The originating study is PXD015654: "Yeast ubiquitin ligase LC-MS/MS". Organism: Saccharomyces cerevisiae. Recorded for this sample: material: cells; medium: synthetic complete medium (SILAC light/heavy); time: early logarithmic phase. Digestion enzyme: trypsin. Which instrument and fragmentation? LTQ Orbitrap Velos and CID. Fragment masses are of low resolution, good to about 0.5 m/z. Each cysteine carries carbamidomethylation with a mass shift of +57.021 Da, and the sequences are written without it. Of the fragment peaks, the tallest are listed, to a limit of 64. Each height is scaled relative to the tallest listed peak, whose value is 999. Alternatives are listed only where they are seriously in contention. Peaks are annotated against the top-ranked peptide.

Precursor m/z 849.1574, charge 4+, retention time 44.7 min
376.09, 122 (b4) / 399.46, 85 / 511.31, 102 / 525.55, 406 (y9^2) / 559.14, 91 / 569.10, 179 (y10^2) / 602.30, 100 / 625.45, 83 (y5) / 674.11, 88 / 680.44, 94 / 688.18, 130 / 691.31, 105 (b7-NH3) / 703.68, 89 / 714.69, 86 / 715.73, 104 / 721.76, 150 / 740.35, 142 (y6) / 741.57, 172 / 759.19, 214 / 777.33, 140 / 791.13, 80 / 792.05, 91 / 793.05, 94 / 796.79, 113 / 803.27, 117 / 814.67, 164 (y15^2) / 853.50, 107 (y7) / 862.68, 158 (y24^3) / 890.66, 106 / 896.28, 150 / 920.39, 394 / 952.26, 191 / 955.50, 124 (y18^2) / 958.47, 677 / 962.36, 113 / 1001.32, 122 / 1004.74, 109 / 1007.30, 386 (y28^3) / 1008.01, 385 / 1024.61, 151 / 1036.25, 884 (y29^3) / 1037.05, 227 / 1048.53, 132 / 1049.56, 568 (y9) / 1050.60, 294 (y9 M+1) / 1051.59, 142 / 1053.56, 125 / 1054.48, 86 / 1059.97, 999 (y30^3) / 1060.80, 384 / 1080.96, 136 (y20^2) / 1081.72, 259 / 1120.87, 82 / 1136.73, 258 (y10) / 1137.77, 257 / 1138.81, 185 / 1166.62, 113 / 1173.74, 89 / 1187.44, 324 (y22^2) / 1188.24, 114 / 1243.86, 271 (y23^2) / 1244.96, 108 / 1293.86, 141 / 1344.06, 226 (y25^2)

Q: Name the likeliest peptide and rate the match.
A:
1) GCASFNATVIVLNHPGQISAGYSPVLDCHTAH 99%

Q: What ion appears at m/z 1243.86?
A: The peak at m/z 1243.86 is y23^2: the last 23 residues (IVLNHPGQISAGYSPVLDCHTAH), charge 2+.

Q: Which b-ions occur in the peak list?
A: b4.

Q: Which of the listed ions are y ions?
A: y5, y6, y7, y9, y10, y15, y18, y20, y22, y23, y24, y25, y28, y29 and y30.